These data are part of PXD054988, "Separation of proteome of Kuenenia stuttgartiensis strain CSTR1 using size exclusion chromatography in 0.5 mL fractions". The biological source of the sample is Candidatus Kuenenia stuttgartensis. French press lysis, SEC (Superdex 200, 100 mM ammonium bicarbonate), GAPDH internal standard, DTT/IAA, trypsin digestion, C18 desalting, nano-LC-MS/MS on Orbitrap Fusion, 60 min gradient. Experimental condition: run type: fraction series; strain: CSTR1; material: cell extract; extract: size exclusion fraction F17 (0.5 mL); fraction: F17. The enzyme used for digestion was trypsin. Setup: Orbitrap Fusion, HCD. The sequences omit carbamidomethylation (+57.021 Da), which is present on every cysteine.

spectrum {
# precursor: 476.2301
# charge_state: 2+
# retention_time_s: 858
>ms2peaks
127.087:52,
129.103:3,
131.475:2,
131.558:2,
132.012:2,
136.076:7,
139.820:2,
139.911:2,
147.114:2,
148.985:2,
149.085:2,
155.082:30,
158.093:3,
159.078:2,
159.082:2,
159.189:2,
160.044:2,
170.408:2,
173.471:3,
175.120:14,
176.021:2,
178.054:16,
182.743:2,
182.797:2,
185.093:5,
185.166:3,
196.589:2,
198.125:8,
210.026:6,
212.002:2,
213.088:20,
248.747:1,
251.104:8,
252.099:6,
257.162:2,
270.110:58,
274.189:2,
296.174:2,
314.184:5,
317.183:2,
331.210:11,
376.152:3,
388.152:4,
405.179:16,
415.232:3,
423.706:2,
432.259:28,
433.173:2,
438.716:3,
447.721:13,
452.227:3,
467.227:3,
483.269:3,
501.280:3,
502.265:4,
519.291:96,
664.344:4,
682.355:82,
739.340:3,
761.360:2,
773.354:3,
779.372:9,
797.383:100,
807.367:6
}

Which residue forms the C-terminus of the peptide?
Residue: arginine (R).

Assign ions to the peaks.
y1: 175.120
y2: 274.189
y3: 331.210
y4: 432.259
y5: 519.291
y6: 682.355
y7: 797.383
y8++: 447.721
b2: 155.082
b3: 270.110
b4: 433.173
y1-NH3: 158.093
y2-NH3: 257.162
y3-NH3: 314.184
y4-NH3: 415.232
y5-H2O: 501.280
y5-NH3: 502.265
y6-H2O: 664.344
y7-H2O: 779.372
y8-H2O++: 438.716
b3-H2O: 252.099
a2: 127.087
a4: 405.179
parent-H2O++: 467.227
internal TG: 159.078
internal PD-CO: 185.093
internal PD: 213.088
internal YS: 251.104
internal PDY: 376.152
immonium Y: 136.076

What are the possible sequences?
GPDYSTGVR
Match probability: 0.99

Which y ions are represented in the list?
y1, y2, y3, y4, y5, y6, y7 and y8.